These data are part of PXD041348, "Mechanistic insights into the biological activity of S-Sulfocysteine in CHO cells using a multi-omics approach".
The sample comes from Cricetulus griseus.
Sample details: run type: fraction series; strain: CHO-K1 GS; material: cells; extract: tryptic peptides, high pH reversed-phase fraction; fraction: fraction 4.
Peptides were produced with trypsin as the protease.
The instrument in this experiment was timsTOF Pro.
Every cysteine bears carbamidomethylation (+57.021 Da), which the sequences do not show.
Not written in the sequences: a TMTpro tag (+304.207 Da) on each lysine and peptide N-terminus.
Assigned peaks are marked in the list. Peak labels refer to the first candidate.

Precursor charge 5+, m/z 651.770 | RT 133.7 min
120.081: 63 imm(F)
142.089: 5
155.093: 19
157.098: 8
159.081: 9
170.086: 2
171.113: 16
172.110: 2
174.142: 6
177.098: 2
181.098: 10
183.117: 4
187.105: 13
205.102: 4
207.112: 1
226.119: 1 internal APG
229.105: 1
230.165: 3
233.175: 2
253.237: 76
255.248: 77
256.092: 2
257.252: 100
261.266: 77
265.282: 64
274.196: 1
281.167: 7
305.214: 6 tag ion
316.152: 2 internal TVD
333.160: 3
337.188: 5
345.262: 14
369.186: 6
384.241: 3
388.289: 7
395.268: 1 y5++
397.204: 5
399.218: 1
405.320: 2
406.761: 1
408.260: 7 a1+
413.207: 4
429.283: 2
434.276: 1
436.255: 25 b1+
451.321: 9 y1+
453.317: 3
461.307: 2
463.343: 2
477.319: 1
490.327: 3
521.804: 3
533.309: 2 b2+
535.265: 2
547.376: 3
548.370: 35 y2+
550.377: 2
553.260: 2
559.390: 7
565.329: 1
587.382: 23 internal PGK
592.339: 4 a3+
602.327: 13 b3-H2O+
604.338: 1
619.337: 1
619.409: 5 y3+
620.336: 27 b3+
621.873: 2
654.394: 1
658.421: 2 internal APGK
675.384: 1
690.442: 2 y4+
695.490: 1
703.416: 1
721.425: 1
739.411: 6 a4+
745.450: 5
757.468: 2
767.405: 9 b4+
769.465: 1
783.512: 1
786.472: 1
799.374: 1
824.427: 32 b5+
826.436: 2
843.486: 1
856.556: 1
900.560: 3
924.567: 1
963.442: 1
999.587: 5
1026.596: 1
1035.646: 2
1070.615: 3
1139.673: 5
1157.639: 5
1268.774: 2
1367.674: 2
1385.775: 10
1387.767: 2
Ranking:
- MPSFGVSAPGKPTVDASLDVAAPK	probable, 90%
Mods: only the fixed ones | Matched intensity: 29% | Bonds covered: 10 of 23 | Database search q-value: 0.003 | Organism: Cricetulus griseus | Order taken from the database: V6-D19